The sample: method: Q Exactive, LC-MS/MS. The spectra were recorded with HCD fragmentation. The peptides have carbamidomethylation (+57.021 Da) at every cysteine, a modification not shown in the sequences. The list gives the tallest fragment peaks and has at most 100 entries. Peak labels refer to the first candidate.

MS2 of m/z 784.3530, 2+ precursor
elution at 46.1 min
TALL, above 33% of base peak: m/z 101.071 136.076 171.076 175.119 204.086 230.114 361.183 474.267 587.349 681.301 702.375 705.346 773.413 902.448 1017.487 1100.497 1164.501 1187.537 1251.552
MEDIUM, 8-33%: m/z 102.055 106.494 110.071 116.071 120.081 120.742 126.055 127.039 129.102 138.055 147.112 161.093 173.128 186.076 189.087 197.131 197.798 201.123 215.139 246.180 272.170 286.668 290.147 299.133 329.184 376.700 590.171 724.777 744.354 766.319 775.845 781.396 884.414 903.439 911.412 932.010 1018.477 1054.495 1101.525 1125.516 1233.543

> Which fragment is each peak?
101.071: Imm-Q | 102.055: Imm-E | 161.093: a(2) | 171.076: b(2)-H2O | 175.119: y(1) | 189.087: b(2) | 230.114: int(TQ) | 290.147: y(2) | 299.133: b(3)-H2O | 361.183: y(3) | 474.267: y(4) | 587.349: y(5) | 681.301: y(12)-H2O²⁺ | 702.375: y(6) | 773.413: y(7) | 775.845: precursor-NH3²⁺ | 902.448: y(8) | 1017.487: y(9) | 1233.543: y(11)-H2O | 1251.552: y(11)

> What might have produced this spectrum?
STQSM[Oxidation]DEADILADR [confident, 99%]

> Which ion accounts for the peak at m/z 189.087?
That peak, m/z 189.087, is b(2): the first 2 residues (ST), charge 1+.